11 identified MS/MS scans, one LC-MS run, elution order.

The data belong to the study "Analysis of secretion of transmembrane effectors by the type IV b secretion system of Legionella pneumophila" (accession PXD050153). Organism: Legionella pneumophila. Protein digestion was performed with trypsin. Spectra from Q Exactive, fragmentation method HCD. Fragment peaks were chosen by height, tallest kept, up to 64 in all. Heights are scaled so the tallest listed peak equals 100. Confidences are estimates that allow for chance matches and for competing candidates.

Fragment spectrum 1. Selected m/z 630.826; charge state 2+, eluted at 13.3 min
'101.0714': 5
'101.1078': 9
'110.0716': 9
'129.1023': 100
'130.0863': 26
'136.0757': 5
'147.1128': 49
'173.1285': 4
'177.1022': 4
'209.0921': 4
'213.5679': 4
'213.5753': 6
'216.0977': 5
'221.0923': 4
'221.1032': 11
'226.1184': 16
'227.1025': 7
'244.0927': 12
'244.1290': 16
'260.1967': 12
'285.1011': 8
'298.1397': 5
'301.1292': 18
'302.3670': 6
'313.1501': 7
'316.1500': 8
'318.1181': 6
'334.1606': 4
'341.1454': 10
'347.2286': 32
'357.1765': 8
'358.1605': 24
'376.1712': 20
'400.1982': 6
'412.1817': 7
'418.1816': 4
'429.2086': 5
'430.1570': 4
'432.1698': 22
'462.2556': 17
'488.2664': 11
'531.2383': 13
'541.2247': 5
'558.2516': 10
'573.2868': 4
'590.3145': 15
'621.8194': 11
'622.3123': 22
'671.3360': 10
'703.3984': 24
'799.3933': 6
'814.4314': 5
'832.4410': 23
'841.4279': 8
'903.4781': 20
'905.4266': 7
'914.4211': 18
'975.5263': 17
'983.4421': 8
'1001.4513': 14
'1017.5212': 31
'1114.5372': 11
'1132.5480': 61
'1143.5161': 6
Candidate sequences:
  KDNAELQDSLK (firm, 99%)
Mods: none; Explained intensity: 74%; Order taken from the database: none
Annotated peaks:
129.1023,y1-H2O
1132.5480,y10
147.1128,y1
347.2286,y3
1017.5212,y9
130.0863,y1-NH3
703.3984,y6
832.4410,y7
622.3123,prec-NH3²⁺
903.4781,y8
914.4211,b8
462.2556,y4
226.1184,b2-H2O
244.1290,b2
590.3145,y5
1001.4513,b9
244.0927,internal QD
260.1967,y2
1114.5372,b10
621.8194,prec-H2O²⁺
341.1454,b3-NH3
558.2516,b5
671.3360,b6
101.1078,a1
316.1500,internal DSL
983.4421,b9-H2O
357.1765,internal LQD
227.1025,b2-NH3
412.1817,b4-NH3
400.1982,b7²⁺
799.3933,b7
298.1397,internal DSL-H2O
541.2247,b5-NH3
101.0714,imm. Q
216.0977,internal QD-CO
429.2086,b4
814.4314,y7-H2O
573.2868,y5-NH3
430.1570,internal DNAE

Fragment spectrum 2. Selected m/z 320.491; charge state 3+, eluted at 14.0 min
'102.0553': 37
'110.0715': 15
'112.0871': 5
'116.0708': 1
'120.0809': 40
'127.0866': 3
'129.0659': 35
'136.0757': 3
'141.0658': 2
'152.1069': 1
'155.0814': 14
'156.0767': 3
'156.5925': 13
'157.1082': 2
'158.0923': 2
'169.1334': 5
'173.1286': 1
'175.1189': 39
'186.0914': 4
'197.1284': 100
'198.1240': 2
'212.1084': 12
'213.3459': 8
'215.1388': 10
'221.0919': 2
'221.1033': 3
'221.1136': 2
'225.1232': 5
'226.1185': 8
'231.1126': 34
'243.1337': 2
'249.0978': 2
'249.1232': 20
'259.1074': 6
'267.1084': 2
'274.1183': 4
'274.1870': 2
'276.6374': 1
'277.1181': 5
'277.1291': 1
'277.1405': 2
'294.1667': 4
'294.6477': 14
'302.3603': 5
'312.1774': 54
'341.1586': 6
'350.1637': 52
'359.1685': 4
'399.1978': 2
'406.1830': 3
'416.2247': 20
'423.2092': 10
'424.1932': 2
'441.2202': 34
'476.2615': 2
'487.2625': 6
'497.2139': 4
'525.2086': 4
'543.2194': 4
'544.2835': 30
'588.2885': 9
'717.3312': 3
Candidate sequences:
  EIEFEHR (firm, 99%)
Mods: none; Explained intensity: 56%; Order taken from the database: E1-I2
Annotated peaks:
312.1774,y2
350.1637,y5-H2O²⁺
120.0809,imm. F
175.1189,y1
102.0553,a1
441.2202,y3
249.1232,internal EF-CO
110.0715,imm. H
294.6477,y4²⁺
156.5925,y2²⁺
212.1084,y3-H2O²⁺
215.1388,a2
423.2092,y3-H2O
588.2885,y4
259.1074,internal EF-H2O
112.0871,imm. R-NH3
225.1232,b2-H2O
277.1181,internal EF
294.1667,y2-H2O
543.2194,internal EFEH
359.1685,y5²⁺
717.3312,y5
158.0923,y1-NH3
221.1136,y3²⁺
243.1337,b2
424.1932,y3-NH3
267.1084,internal EH
249.0978,internal EH-H2O
157.1082,y1-H2O

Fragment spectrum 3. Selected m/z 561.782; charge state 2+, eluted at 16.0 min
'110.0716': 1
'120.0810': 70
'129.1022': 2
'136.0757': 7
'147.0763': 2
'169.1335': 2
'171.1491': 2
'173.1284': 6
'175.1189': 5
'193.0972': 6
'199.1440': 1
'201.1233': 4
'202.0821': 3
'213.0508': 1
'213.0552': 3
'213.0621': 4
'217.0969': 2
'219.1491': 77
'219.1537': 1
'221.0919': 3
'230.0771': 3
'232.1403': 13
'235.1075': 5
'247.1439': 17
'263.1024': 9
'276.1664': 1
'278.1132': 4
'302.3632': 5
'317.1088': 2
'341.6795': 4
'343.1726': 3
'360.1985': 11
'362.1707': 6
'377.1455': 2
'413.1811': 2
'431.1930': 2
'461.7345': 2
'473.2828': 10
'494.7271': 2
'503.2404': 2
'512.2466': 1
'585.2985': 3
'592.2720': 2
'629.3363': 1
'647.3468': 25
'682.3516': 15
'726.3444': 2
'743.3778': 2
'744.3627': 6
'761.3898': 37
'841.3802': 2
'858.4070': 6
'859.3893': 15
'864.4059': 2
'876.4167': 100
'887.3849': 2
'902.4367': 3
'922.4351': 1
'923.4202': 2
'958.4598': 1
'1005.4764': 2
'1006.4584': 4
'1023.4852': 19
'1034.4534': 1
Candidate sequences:
  VFDNSSLQGR (firm, 99%)
Mods: none; Explained intensity: 83%; Order taken from the database: none
Annotated peaks:
876.4167,y8
219.1491,a2
120.0810,imm. F
761.3898,y7
647.3468,y6
1023.4852,y9
247.1439,b2
859.3893,y8-NH3
232.1403,y2
360.1985,y3
473.2828,y4
263.1024,internal FD
362.1707,b3
173.1284,internal SL-CO
744.3627,y7-NH3
858.4070,y8-H2O
235.1075,internal FD-CO
175.1189,y1
1006.4584,y9-NH3
201.1233,internal SL
343.1726,y3-NH3
230.0771,internal DN
202.0821,internal NS
377.1455,internal FDN
1005.4764,y9-H2O
743.3778,y7-H2O
317.1088,internal DNS
503.2404,y9-H2O²⁺
629.3363,y6-H2O
512.2466,y9²⁺

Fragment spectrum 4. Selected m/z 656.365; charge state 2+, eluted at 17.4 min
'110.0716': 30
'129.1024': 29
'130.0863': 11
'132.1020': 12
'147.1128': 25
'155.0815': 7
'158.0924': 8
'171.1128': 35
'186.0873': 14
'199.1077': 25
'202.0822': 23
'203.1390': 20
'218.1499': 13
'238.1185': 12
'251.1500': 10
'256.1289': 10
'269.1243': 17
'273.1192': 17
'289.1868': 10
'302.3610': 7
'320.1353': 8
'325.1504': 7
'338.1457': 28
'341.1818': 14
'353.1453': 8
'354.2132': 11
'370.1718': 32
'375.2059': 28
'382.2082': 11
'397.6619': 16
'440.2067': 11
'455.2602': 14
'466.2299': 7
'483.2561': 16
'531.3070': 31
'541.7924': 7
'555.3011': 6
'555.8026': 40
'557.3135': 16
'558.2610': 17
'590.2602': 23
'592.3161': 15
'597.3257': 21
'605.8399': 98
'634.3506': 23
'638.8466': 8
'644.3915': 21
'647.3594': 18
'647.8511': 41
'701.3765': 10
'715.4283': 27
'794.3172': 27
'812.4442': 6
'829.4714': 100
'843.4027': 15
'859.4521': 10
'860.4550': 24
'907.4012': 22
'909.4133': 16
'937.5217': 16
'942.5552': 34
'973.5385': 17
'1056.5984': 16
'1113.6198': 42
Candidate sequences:
  TPGNINAIRPMK (firm, 99%)
Mods: none; Explained intensity: 61%; Organism: Legionella pneumophila; Order taken from the database: P10-M11
Annotated peaks:
829.4714,y7
605.8399,y11²⁺
1113.6198,y10
647.8511,prec-NH3²⁺
171.1128,a2
942.5552,y8
370.1718,b4
531.3070,y4
129.1024,y1-H2O
375.2059,y3
715.4283,y6
199.1077,b2
147.1128,y1
597.3257,y11-NH3²⁺
644.3915,y5
647.3594,prec-H2O²⁺
269.1243,internal PGN
483.2561,b5
1056.5984,y9
937.5217,b9
557.3135,y10²⁺
455.2602,a5
186.0873,internal NA
238.1185,b3-H2O
382.2082,internal PGNI
130.0863,y1-NH3
256.1289,b3
158.0924,internal NA-CO
353.1453,b4-NH3
155.0815,internal PG
466.2299,b5-NH3
812.4442,y7-NH3

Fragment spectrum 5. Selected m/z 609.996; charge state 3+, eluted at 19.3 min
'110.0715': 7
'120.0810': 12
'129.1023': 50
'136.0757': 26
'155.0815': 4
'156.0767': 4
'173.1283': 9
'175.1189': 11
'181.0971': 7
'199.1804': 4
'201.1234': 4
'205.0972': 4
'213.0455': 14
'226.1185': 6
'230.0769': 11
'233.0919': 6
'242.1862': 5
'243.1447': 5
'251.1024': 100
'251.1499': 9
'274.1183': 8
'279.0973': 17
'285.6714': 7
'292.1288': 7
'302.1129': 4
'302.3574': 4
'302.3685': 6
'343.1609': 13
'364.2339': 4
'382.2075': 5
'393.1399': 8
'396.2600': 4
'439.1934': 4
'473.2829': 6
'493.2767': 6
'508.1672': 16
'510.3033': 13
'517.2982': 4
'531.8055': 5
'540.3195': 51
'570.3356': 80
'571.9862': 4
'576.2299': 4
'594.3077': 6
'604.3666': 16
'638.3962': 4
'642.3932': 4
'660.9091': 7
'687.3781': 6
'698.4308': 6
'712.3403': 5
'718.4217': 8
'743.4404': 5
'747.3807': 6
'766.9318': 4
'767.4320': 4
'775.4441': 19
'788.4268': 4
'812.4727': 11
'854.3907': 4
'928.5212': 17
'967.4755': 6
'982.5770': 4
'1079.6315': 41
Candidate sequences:
  DYNDLKPGINKPNIAR (firm, 99%)
Mods: none; Explained intensity: 67%; Organism: Legionella pneumophila; Order taken from the database: D1-Y2, G8-I9, N13-A15
Annotated peaks:
251.1024,a2
570.3356,y5
540.3195,y10²⁺
1079.6315,y10
136.0757,imm. Y
775.4441,y14²⁺
279.0973,b2
508.1672,b4
604.3666,y11²⁺
510.3033,internal PGINK
343.1609,internal NDL
812.4727,y7
230.0769,internal ND
175.1189,y1
393.1399,b3
718.4217,y13²⁺
660.9091,y12²⁺
285.6714,y5²⁺
473.2829,y4
698.4308,y6
382.2075,internal PGIN
531.8055,y10-NH3²⁺
243.1447,internal NK
242.1862,internal LK
767.4320,y14-NH3²⁺ M+1
982.5770,y9
396.2600,internal LKPG
517.2982,y14³⁺
766.9318,y14-NH3²⁺
155.0815,internal PG

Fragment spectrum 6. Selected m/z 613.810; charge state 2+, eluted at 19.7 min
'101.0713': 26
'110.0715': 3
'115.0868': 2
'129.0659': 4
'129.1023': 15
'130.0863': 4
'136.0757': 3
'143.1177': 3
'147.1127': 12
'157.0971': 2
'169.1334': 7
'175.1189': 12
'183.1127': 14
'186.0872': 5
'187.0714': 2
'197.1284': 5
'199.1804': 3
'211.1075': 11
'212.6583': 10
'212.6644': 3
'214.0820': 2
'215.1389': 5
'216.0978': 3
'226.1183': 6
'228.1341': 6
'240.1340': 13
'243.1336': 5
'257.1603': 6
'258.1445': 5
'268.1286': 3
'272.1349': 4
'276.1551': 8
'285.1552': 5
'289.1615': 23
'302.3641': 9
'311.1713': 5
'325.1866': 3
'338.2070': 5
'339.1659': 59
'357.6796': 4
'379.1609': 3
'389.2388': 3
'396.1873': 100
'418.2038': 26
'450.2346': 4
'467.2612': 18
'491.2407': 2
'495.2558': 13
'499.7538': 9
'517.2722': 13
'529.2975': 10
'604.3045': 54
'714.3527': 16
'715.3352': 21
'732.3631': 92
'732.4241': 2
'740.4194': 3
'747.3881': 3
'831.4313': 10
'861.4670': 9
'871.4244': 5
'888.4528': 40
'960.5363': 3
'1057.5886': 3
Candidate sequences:
  (pyro)-QVQGVQSVENR (firm, 99%)
Mods: cyclisation to pyroglutamate on the N-terminus; Explained intensity: 78%; Order taken from the database: Q1-V2
Annotated peaks:
396.1873,b4
732.3631,y6
339.1659,b3
604.3045,y5
888.4528,y8
418.2038,y3
101.0713,imm. Q
289.1615,y2
715.3352,y6-NH3
467.2612,a5
714.3527,y6-H2O
129.1023,internal GV-CO
183.1127,a2
517.2722,y4
495.2558,b5
175.1189,y1
211.1075,b2
831.4313,y7
499.7538,y9-H2O²⁺
228.1341,internal VQ
871.4244,y8-NH3
285.1552,internal VQG
311.1713,a3
186.0872,internal QG
272.1349,y2-NH3
357.6796,y6-H2O²⁺
216.0978,internal QS
379.1609,b4-NH3
157.0971,internal GV

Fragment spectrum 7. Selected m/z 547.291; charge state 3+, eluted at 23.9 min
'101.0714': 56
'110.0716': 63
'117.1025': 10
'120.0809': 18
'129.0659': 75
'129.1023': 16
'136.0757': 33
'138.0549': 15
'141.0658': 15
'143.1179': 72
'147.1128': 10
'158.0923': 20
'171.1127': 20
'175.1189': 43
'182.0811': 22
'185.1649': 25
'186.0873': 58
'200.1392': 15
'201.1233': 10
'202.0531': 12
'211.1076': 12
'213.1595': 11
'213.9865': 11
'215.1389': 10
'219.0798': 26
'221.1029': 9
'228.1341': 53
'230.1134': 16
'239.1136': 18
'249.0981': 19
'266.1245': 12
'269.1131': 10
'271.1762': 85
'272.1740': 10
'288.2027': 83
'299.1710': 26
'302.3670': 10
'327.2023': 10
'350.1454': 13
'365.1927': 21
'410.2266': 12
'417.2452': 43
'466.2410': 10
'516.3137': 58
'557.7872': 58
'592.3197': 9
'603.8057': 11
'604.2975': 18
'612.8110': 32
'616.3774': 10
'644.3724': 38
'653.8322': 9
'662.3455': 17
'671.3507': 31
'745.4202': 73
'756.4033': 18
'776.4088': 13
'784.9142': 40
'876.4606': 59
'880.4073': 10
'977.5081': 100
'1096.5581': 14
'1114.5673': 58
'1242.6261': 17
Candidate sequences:
  AGGIVQHTMTQVEIR (firm, 99%)
Mods: none; Explained intensity: 80%; Organism: Legionella pneumophila; Order taken from the database: none
Annotated peaks:
977.5081,y8
271.1762,y2-NH3
288.2027,y2
129.0659,b2
745.4202,y6
143.1179,internal GI-CO
110.0716,imm. H
876.4606,y7
557.7872,y9²⁺
186.0873,b3
1114.5673,y9
516.3137,y4
101.0714,a2
228.1341,internal VQ
175.1189,y1
417.2452,y3
784.9142,y14²⁺
644.3724,y5
612.8110,y10-H2O²⁺
671.3507,y11²⁺
299.1710,b4
185.1649,internal IV-CO
365.1927,internal VQH
171.1127,internal GI
158.0923,a3
239.1136,internal HT
756.4033,y13²⁺
662.3455,y11-H2O²⁺
1242.6261,y10
230.1134,internal TQ
200.1392,internal VQ-CO
1096.5581,y9-H2O
266.1245,internal QH
213.1595,internal IV
603.8057,b12-NH3²⁺
466.2410,internal VQHT
327.2023,internal GGIV
221.1029,internal HT-H2O

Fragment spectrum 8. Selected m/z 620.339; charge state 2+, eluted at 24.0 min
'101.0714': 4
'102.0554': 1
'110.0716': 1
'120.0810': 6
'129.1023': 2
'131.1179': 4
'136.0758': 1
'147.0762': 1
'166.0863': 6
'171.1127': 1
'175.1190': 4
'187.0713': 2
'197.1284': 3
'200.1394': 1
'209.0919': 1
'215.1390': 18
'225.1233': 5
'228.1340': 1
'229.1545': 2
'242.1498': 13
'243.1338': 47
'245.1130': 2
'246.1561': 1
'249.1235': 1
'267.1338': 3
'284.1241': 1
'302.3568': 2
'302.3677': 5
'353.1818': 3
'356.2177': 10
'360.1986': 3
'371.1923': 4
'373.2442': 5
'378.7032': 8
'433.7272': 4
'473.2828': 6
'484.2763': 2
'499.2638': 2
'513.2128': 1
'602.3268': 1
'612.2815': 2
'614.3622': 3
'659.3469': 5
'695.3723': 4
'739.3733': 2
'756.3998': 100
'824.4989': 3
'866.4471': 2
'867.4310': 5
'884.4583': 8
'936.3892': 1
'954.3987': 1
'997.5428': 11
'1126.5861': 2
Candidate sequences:
  IELQPGELNAR (firm, 99%)
Mods: none; Explained intensity: 81%; Organism: Legionella pneumophila; Order taken from the database: none
Annotated peaks:
756.3998,y7
243.1338,b2
215.1390,a2
242.1498,internal LQ
997.5428,y9
356.2177,b3
884.4583,y8
378.7032,y7²⁺
473.2828,y4
659.3469,y6
225.1233,b2-H2O
867.4310,y8-NH3
175.1190,y1
433.7272,y8-H2O²⁺
101.0714,imm. Q
371.1923,internal ELQ
360.1986,y3
353.1818,internal ELQ-H2O
739.3733,y7-NH3
866.4471,y8-H2O
1126.5861,y10
484.2763,b4
187.0713,internal GE
246.1561,y2
228.1340,internal LN
284.1241,internal PGE
200.1394,internal LN-CO
102.0554,imm. E
602.3268,y5

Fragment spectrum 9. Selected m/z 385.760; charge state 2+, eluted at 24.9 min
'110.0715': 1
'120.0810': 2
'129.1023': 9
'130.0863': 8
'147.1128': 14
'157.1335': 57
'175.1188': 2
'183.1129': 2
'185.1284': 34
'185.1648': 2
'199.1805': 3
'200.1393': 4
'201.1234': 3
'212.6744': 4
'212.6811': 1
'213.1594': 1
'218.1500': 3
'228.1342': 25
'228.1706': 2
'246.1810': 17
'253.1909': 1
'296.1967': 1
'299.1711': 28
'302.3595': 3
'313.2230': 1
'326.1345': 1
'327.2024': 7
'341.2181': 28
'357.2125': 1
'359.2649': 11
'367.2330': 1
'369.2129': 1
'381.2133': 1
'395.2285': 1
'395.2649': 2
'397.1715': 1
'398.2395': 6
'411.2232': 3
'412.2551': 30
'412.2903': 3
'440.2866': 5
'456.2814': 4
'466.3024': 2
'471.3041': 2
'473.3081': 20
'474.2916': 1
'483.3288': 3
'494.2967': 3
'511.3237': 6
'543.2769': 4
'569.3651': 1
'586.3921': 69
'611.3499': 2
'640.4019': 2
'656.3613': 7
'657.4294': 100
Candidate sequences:
  IAINLVK (firm, 99%)
Mods: none; Explained intensity: 86%; Organism: Legionella pneumophila; Order taken from the database: none
Annotated peaks:
657.4294,y6
586.3921,y5
157.1335,a2
185.1284,b2
412.2551,b4
341.2181,internal INL
299.1711,internal AIN
228.1342,internal IN
473.3081,y4
246.1810,y2
147.1128,y1
359.2649,y3
129.1023,y1-H2O
130.0863,y1-NH3
327.2024,internal NLV
440.2866,internal INLV
456.2814,y4-NH3
200.1393,internal IN-CO
228.1706,y2-H2O
640.4019,y6-NH3
185.1648,internal LV-CO
569.3651,y5-NH3
213.1594,internal LV
395.2285,b4-NH3

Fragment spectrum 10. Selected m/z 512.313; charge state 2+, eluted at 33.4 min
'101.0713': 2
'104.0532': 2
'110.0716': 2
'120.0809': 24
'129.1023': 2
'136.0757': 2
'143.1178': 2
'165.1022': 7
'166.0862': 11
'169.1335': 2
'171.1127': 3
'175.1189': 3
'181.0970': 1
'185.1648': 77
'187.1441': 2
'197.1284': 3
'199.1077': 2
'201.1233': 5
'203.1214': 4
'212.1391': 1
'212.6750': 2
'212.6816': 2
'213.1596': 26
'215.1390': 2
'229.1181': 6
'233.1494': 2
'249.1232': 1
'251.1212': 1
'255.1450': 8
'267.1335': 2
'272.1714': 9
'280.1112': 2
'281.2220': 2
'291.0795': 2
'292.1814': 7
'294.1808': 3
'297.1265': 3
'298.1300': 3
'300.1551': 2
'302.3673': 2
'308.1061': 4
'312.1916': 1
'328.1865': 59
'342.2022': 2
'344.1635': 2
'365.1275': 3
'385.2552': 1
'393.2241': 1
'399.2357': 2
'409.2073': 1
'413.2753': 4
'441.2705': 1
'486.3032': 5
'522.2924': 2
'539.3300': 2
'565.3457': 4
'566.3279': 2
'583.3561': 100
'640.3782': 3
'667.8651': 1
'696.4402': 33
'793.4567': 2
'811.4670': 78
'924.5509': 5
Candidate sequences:
  VIDLPTIPR (firm, 99%)
Mods: none; Explained intensity: 81%; Organism: Legionella pneumophila; Order taken from the database: none
Annotated peaks:
583.3561,y5
811.4670,y7
185.1648,a2
328.1865,b3
696.4402,y6
213.1596,b2
272.1714,y2
255.1450,y2-NH3
292.1814,y5²⁺
229.1181,internal ID
924.5509,y8
486.3032,y4
201.1233,internal ID-CO
413.2753,a4
565.3457,y5-H2O
175.1189,y1
197.1284,internal TI-H2O
171.1127,internal PT-CO
294.1808,internal LPT-H2O
342.2022,internal IDL
566.3279,y5-NH3
793.4567,y7-H2O
215.1390,internal TI
187.1441,internal TI-CO
199.1077,internal PT
312.1916,internal LPT
385.2552,y3
441.2705,b4
181.0970,internal PT-H2O

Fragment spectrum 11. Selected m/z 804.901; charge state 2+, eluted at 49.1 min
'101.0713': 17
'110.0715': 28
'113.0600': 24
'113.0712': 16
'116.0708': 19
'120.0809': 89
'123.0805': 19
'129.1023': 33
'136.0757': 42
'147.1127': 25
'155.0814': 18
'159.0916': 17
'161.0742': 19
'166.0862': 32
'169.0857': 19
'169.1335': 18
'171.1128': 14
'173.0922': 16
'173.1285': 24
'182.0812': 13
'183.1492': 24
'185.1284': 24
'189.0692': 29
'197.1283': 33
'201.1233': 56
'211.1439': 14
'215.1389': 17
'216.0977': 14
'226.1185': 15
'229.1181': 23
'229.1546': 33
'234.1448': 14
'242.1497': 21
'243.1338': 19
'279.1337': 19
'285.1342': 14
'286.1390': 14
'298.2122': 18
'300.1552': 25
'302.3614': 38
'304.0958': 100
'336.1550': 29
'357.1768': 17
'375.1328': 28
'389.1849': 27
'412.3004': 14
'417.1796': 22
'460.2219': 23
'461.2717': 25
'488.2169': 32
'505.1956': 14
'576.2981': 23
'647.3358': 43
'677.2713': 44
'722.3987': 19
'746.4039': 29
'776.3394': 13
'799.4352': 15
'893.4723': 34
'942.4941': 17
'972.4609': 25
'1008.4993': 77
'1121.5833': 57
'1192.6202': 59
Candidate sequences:
  GMDIAIDFVADNLSK (firm, 99%)
Mods: none; Explained intensity: 47%; Organism: Legionella pneumophila; Order taken from the database: G1-M2, N12-L13
Annotated peaks:
304.0958,b3
120.0809,imm. F
1008.4993,y9
1192.6202,y11
1121.5833,y10
647.3358,y6
893.4723,y8
129.1023,y1-H2O
488.2169,b5
746.4039,y7
189.0692,b2
389.1849,a4
461.2717,y4
300.1552,internal DIA
147.1127,y1
460.2219,a5
576.2981,y5
417.1796,b4
161.0742,a2
298.2122,internal IAI
234.1448,y2
286.1390,internal VAD